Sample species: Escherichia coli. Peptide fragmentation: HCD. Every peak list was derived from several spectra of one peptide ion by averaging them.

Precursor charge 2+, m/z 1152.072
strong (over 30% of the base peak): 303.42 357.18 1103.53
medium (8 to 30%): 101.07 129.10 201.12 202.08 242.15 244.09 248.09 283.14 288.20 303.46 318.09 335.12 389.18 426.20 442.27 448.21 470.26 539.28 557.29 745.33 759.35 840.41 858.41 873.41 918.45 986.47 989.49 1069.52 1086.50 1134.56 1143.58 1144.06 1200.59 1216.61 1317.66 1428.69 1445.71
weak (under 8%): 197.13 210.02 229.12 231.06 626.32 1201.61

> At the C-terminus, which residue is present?
It is aspartate (D).

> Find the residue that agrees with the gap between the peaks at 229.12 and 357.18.
The residue mass of glutamine (Q) is 128.06, which matches the gap of 128.06.

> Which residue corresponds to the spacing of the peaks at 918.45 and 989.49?
Here the gap is 71.04, a match for alanine (A) with its residue mass of 71.04.

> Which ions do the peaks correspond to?
248.09 → y2
335.12 → y3
448.21 → y4
918.45 → y8
989.49 → y9
1103.53 → y10
1216.61 → y11
1317.66 → y12
1445.71 → y13
229.12 → b2
357.18 → b3
470.26 → b4
557.29 → b5
759.35 → b7
858.41 → b8
986.47 → b9
1200.59 → b11
231.06 → y2-NH3
318.09 → y3-NH3
1086.50 → y10-NH3
1428.69 → y13-NH3
539.28 → b5-H2O
626.32 → b6-H2O
840.41 → b8-H2O
1069.52 → b10-H2O
201.12 → a2
442.27 → a4
202.08 → SN internal
242.15 → QL internal
244.09 → DQ internal
101.07 → Q immonium
1201.61 → b11 13C

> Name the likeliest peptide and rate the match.
IDQLSSDVQTLNAKVDQLSND
Estimated probability: 0.99

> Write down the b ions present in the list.
b2, b3, b4, b5, b7, b8, b9 and b11.

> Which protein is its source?
Major outer membrane lipoprotein Lpp (lpp, P69776), residues 27 to 47.